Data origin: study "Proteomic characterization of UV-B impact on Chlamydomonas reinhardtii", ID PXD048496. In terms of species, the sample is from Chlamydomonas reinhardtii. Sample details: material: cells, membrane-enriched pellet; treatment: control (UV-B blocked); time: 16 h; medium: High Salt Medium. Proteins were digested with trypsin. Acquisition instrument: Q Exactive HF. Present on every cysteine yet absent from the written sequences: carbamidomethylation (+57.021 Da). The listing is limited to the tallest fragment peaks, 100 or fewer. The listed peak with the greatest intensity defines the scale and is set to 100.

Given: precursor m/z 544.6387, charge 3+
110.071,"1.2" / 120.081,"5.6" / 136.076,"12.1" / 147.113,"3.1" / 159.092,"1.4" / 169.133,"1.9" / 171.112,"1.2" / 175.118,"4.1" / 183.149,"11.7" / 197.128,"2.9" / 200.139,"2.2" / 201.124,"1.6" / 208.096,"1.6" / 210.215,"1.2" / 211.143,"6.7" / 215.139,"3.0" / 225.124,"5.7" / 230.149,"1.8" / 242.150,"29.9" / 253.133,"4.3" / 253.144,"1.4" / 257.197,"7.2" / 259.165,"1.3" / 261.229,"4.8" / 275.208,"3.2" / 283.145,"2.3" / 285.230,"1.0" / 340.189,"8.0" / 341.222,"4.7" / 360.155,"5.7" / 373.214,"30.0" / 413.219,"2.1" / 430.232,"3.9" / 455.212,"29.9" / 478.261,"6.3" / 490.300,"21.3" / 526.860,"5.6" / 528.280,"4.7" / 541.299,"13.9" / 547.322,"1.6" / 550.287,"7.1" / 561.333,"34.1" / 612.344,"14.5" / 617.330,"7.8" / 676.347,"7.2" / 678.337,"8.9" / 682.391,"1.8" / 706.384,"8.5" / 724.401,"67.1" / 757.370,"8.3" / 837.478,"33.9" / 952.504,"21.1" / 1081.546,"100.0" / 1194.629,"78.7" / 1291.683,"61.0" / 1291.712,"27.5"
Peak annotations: y1 +K (147.113), y2 +K (275.208), y5 +GGT (490.300), y6 +A (561.333), y7 +Y (724.401), y8 +L (837.478), y9 +D (952.504), y10 +E (1081.546), y11 +L (1194.629), y12 +P (1291.683), b2 +LQ (242.150), b3 +V (341.222), y2-H2O (257.197), y7-H2O (706.384), b2-NH3 (225.124), int. VP-CO (169.133), int. PL-CO (183.149), int. VP (197.128), int. PL (211.143), int. TK (230.149), int. PLED (455.212), immonium Y (136.076)
Assignment: LQVPLEDLYAGGTKK (almost certain, 99%)
Monoisotopic mass: 1630.8930 Da; Precursor mass error: +0.8 ppm; Backbone bonds with an ion: 11 of 14; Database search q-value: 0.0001; Protein: DnaJ-like protein (CHLRE_17g701500v5, A0A2K3CNY6); Protein positions: 149-163; Residues the ladder does not order: L1-Q2, G11-T13